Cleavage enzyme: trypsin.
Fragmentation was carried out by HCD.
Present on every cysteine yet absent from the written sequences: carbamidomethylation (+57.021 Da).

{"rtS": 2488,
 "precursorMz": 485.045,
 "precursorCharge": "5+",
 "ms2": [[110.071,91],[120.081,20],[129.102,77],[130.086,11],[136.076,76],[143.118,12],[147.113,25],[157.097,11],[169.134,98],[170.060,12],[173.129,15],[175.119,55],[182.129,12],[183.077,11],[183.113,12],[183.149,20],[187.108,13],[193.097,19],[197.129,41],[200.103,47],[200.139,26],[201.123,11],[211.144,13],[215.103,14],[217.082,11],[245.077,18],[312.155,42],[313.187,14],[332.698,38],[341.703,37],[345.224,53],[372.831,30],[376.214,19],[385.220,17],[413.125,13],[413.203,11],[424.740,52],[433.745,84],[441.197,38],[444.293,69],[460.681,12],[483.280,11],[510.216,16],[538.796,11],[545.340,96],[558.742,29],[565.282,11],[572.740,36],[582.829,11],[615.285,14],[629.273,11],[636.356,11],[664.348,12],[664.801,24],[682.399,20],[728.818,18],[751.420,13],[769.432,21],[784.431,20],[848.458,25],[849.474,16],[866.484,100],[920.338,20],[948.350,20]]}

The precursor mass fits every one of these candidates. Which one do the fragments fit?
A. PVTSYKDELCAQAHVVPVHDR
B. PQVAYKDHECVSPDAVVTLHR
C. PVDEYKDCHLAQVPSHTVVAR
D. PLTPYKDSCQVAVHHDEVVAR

It is C, PVDEYKDCHLAQVPSHTVVAR. Counting the matched b and y ions gives 2 for A, 2 for B, 17 for C and 4 for D.

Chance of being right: 0.99
Peak labels:
  175.119 y1
  345.224 y3
  444.293 y4
  545.340 y5
  682.399 y6
  341.703 y6(2+)
  769.432 y7
  385.220 y7(2+)
  866.484 y8
  433.745 y8(2+)
  483.280 y9(2+)
  582.829 y11(2+)
  197.129 b2
  312.155 b3
  441.197 b4
  572.740 b9(2+)
  664.801 b11(2+)
  332.698 y6-H2O(2+)
  751.420 y7-H2O
  376.214 y7-H2O(2+)
  424.740 y8-H2O(2+)
  538.796 y10-NH3(2+)
  169.134 a2
  413.203 a4
  173.129 TV-CO internal
  183.113 TV-H2O internal
  187.108 VD-CO internal
  200.103 AQ internal
  201.123 TV internal
  215.103 VD internal
  217.082 DE-CO internal
  245.077 DE internal
  313.187 LAQ internal
  413.125 DCH internal
  110.071 immonium H
  136.076 immonium Y